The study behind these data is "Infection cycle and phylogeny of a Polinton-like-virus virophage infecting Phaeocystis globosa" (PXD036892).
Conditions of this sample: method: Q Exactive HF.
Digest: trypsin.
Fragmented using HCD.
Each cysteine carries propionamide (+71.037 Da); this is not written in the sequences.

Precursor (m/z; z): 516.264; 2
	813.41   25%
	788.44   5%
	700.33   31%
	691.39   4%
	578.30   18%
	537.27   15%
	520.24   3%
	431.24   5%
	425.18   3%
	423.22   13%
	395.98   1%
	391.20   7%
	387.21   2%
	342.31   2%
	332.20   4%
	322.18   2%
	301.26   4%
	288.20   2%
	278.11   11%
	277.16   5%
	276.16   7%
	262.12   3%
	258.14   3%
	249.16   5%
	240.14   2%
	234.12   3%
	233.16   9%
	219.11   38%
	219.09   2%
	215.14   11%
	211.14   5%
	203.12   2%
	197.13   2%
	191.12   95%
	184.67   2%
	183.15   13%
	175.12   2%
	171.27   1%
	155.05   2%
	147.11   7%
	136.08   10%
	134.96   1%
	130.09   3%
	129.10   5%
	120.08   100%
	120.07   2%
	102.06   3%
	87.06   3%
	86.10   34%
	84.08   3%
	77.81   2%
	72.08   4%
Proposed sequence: AFLYNFEK
Posterior probability: 0.99
Modifications: none
Calculated mass: 1030.5124 Da
Bonds covered: 6 of 7
Observed mass: 1030.513 Da
Order not fixed by the main ion series: A1-F2
Annotated peaks: 84.08 [K-NH3 immonium]; 86.10 [L/I immonium]; 87.06 [N immonium]; 102.06 [E immonium]; 120.08 [F immonium]; 129.10 [y1-H2O]; 130.09 [y1-NH3]; 136.08 [Y immonium]; 147.11 [y1]; 191.12 [a2]; 219.11 [b2]; 234.12 [NF-CO internal]; 249.16 [LY-CO internal]; 258.14 [y2-H2O]; 262.12 [NF internal]; 276.16 [y2]; 277.16 [LY internal]; 278.11 [YN internal]; 332.20 [b3]; 423.22 [y3]; 425.18 [YNF internal]; 520.24 [y4-NH3]; 537.27 [y4]; 700.33 [y5]; 813.41 [y6]